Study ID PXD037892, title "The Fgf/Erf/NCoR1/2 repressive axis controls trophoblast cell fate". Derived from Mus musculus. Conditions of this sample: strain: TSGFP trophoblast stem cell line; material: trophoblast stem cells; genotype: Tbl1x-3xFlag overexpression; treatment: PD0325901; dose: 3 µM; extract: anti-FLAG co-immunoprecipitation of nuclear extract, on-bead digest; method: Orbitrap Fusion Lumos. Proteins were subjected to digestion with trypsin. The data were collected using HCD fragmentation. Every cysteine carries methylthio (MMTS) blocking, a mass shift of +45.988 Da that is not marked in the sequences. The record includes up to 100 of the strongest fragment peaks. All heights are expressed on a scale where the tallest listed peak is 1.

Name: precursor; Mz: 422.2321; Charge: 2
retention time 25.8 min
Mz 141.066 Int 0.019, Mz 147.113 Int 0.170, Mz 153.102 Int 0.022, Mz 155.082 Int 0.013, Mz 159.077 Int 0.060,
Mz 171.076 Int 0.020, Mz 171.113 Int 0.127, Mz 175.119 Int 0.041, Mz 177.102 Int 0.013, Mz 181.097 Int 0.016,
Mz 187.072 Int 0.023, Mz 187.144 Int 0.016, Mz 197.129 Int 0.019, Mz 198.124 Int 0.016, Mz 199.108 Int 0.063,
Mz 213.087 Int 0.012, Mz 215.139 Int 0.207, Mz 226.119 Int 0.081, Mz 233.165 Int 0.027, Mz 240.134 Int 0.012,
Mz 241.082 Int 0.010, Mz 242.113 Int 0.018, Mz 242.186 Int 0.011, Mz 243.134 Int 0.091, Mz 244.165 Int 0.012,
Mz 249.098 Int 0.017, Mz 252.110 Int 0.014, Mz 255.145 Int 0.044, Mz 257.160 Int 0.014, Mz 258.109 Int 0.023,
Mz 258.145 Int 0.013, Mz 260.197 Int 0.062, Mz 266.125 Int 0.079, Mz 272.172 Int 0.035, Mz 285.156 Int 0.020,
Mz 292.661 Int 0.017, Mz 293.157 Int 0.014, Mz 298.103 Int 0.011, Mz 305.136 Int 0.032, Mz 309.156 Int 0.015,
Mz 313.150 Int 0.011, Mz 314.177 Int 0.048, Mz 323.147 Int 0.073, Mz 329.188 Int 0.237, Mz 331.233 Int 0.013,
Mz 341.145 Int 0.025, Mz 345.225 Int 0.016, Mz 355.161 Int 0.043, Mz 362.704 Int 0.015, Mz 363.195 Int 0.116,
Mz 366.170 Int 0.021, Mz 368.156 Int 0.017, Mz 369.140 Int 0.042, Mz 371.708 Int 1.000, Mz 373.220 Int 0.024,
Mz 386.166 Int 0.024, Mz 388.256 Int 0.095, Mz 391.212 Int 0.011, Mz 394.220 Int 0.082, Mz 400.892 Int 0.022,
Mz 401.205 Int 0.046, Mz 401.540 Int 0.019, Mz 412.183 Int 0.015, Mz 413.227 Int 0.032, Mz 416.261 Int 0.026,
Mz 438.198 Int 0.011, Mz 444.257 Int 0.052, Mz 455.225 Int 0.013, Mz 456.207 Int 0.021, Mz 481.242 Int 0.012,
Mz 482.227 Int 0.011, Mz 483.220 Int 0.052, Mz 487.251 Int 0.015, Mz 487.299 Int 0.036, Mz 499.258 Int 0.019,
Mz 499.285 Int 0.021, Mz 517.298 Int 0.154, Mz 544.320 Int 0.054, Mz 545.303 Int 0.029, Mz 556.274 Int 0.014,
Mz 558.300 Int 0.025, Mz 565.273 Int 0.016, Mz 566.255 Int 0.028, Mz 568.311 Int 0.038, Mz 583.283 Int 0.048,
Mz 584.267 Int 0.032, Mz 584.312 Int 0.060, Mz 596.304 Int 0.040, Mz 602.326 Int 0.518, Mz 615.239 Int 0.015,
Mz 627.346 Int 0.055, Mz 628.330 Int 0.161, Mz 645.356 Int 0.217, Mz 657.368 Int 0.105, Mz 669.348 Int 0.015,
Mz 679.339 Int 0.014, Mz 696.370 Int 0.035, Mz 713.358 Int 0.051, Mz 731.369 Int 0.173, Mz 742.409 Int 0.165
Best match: TPQEGALK
Confidence in the match: confident, 99%
Alternatives: none
Mods: none | Formula: C36H62N10O13 | Error: -0.2 ppm | Matched intensity: 51% | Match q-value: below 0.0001
Explained peaks: 147.113 (y1 +K) | 260.197 (y2 +L) | 331.233 (y3 +A) | 388.256 (y4 +G) | 517.298 (y5 +E) | 645.356 (y6 +Q) | 742.409 (y7 +P) | 371.708 (y7++) | 199.108 (b2 +TP) | 456.207 (b4 +QE) | 584.267 (b6 +GA) | 242.186 (y2-H2O) | 499.285 (y5-H2O) | 627.346 (y6-H2O) | 628.330 (y6-NH3) | 314.177 (y6-H2O++) | 362.704 (y7-H2O++) | 363.195 (y7-NH3++) | 181.097 (b2-H2O) | 309.156 (b3-H2O) | 438.198 (b4-H2O) | 566.255 (b6-H2O) | 679.339 (b7-H2O) | 171.113 (a2) | 556.274 (a6) | 413.227 (prec-H2O++) | 159.077 (EG-CO internal) | 187.072 (EG internal) | 198.124 (PQ-CO internal) | 226.119 (PQ internal) | 258.109 (QE internal) | 355.161 (PQE internal) | 386.166 (QEGA internal) | 412.183 (PQEG internal) | 483.220 (PQEGA internal) | 596.304 (PQEGAL internal)
Further peaks fit a co-eluting peptide: LEGTATPR (2+, m/z 422.73): 175.119 (y1) | 243.134 (b2) | 272.172 (y2) | 373.220 (y3) | 401.205 (b4) | 444.257 (y4) | 545.303 (y5) | 602.326 (y6) | 731.369 (y7)